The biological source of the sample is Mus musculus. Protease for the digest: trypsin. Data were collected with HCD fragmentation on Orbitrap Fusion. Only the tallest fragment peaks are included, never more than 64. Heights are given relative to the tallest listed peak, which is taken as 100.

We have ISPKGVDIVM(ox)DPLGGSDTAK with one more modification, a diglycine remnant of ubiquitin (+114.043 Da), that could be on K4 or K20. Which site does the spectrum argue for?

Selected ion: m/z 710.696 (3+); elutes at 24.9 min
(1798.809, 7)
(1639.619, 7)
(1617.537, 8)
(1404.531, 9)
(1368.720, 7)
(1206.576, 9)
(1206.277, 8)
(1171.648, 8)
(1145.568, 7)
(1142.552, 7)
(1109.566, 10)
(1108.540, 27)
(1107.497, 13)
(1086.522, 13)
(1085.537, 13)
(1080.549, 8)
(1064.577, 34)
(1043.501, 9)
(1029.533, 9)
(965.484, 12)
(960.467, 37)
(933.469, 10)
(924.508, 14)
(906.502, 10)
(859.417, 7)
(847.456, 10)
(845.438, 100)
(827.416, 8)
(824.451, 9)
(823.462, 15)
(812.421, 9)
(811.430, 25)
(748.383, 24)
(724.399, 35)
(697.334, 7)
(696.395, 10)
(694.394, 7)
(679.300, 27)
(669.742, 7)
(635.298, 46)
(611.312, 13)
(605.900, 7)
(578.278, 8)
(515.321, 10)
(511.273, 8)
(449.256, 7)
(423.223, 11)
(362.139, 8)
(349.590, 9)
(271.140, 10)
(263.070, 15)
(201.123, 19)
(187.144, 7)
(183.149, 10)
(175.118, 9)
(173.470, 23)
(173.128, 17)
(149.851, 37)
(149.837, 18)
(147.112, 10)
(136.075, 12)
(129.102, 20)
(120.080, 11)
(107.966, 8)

With the modification on K4 there is a fit to b7+ at 811.430, y9+ at 845.438 and y10+ at 960.467; with it on K20 there is not. It is on K4, making the peptide ISPK(gg)GVDIVM(ox)DPLGGSDTAK.

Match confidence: 99%
Peak identities: y1+ at 147.112, y6+ at 578.278, y7+ at 635.298, y8+ at 748.383, y9+ at 845.438, y9++ at 423.223, y10+ at 960.467, y11+ at 1107.497, y12+ at 1206.576, y18++ at 965.484, b2+ at 201.123, b6+ at 696.395, b7+ at 811.430, b8+ at 924.508, y1-H2O+ at 129.102, y9-H2O+ at 827.416, y11-CH4SO+ at 1043.501, b8-H2O+ at 906.502, a2+ at 173.128, int. VM(ox)D at 362.139, int. PK(gg)GVD at 611.312, int. PK(gg)GVDI at 724.399